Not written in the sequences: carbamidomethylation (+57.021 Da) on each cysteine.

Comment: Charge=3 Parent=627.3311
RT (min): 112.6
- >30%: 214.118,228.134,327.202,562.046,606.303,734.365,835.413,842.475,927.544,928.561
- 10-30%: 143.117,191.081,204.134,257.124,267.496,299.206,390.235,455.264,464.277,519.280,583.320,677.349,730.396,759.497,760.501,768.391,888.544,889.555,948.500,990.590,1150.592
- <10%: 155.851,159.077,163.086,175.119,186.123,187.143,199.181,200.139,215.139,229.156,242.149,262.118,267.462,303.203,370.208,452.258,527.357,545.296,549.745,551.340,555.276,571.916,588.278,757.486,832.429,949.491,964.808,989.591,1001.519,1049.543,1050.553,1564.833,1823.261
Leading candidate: (carb)-GLIQQFTTITGASESVGK (99%)
Chemical formula: C81H134N22O29; Bonds covered: 15 of 17; Source protein: UBX domain-containing protein 7 (UBXN7, O94888); Location: 15-32
Fragment annotation:
internal-TG: 159.077
a2: 186.123
internal-TI-28: 187.143
y2: 204.134
b2: 214.118
internal-TI: 215.139
internal-IQ: 242.149
internal-QQ: 257.124
a3: 299.206
y3: 303.203
b3: 327.202
internal-IQQ: 370.208
y4: 390.235
b4: 455.264
y5: 519.280
b5: 583.320
y6: 606.303
y7: 677.349
b6: 730.396
y8: 734.365
y15-18^2: 768.391
y9: 835.413
y10: 948.500
y11: 1049.543
y11 isotope: 1050.553
y12: 1150.592

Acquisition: The sample was taken from Homo sapiens. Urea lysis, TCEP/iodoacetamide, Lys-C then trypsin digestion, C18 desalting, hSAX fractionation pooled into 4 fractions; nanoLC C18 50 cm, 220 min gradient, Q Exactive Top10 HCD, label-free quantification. Recorded for this sample: strain: NB4; material: cells; medium: RPMI-1640; method: label-free nanoLC-MS/MS, Q Exactive, Top10 HCD. Proteins were subjected to digestion with trypsin. These are HCD spectra.